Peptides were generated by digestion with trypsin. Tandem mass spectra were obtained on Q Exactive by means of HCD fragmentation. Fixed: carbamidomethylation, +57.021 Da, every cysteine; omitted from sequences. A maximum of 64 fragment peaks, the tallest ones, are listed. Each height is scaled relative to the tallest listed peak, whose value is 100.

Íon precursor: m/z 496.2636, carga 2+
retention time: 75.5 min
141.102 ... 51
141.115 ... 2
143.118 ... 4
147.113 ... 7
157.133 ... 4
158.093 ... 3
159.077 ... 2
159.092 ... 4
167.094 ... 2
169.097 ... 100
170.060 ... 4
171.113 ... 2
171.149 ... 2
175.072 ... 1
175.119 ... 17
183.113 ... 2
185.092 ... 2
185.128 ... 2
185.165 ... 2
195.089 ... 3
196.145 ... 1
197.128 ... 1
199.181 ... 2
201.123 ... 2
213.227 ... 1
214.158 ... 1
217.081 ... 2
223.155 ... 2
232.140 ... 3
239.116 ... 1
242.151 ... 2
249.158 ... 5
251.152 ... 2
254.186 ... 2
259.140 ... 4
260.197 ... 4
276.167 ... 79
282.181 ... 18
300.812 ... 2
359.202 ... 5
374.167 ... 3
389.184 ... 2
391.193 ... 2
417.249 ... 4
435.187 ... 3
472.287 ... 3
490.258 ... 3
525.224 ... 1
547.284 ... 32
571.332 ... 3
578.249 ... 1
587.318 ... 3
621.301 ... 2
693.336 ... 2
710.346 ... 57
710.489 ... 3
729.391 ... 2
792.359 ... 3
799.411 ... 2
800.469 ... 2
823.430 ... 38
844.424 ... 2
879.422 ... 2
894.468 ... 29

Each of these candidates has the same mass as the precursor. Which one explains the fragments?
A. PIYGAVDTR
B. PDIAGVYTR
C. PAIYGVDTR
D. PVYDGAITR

Answer: C
Series b and y, matched ions: 5 for A, 3 for B, 10 for C and 4 for D.

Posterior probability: 0.99
Peak annotations: y(1) +R = 175.119; y(2) +T = 276.167; y(3) +D = 391.193; y(4) +V = 490.258; y(5) +G = 547.284; y(6) +Y = 710.346; y(7) +I = 823.430; y(8) +A = 894.468; b(2) +PA = 169.097; b(3) +I = 282.181; y(1)-NH3 = 158.093; y(2)-NH3 = 259.140; y(3)-NH3 = 374.167; a(2) = 141.102; a(3) = 254.186; int. AI-CO = 157.133; int. AI = 185.128; int. DT = 217.081; int. YGVD = 435.187